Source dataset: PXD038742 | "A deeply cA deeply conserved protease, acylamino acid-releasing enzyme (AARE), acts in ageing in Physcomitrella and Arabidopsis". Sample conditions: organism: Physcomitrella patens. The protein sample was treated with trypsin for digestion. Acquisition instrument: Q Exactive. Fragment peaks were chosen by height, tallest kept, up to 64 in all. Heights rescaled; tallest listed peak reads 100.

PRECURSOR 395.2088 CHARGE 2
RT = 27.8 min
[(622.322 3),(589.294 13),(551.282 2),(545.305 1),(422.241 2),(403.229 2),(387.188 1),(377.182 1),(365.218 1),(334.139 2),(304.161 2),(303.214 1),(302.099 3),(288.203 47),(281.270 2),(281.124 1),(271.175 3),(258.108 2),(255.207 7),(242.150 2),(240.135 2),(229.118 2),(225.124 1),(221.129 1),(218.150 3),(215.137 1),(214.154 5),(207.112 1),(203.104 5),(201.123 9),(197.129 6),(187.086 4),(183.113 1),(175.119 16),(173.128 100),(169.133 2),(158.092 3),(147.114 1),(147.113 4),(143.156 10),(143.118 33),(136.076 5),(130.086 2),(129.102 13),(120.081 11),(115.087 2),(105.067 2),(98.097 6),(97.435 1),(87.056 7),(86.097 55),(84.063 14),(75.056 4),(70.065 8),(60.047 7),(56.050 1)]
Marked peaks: 175.119 y1+, 288.203 y2+, 403.229 y3+, 589.294 y5+, 201.123 b2+, 387.188 b4+, 158.092 y1-NH3+, 271.175 y2-NH3+, 183.113 b2-H2O+, 240.135 b3-H2O+, 173.128 a2+, 229.118 internal DI, 302.099 internal GED, 86.097 Imm-L/I
Matches:
1. SIGEDIR (90%)
Calculated mass: 788.4028 Da; Error: +0.3 ppm; Intensity explained: 57%; Bonds covered: 4 of 6; Precursor neutral mass: 788.403 Da; Order not fixed by the main ion series: S1-I2, G3-E4